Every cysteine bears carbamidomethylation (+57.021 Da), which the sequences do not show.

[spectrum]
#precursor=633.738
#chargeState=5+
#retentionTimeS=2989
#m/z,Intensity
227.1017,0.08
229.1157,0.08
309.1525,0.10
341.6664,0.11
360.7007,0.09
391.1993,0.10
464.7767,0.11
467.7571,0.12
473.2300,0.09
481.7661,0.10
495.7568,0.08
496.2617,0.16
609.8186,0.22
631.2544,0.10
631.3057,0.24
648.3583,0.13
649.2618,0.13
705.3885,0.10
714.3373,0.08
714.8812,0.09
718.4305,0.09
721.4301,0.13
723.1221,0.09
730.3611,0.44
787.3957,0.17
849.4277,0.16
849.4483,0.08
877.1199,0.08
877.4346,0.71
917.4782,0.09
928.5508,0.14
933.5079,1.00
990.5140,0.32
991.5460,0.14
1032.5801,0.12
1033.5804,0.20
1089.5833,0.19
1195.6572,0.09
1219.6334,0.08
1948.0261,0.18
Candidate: EAHHIAAFLVEPIQGEAGVYVPDEGFLKK
Confidence: 90%
Theoretical neutral mass: 3163.6342 Da
Share of listed intensity explained: 52%
Bond coverage: 10 of 28
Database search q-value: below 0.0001
Species: Chryseobacterium nematophagum
Residues whose order the peaks leave open: E1-A7, P12-I13, Q14-V19, P22-D23, E24-K29
Peaks accounted for: 933.5079 y(8); 877.4346 b(8); 730.3611 b(7); 990.5140 b(9); 609.8186 b(11)²⁺; 1089.5833 b(10); 721.4301 y(6); 1032.5801 y(9); 391.1993 int. AGVY; 1195.6572 y(10); 714.8812 b(13)²⁺; 495.7568 b(9)²⁺; 227.1017 int. EP

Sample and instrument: Taxon: Chryseobacterium nematophagum. Sample conditions: material: culture supernatant (secreted proteins); genotype: wild type; time: overnight culture; extract: TCA precipitation. The peptides come from proteins digested with trypsin. For these measurements the instrument was timsTOF HT.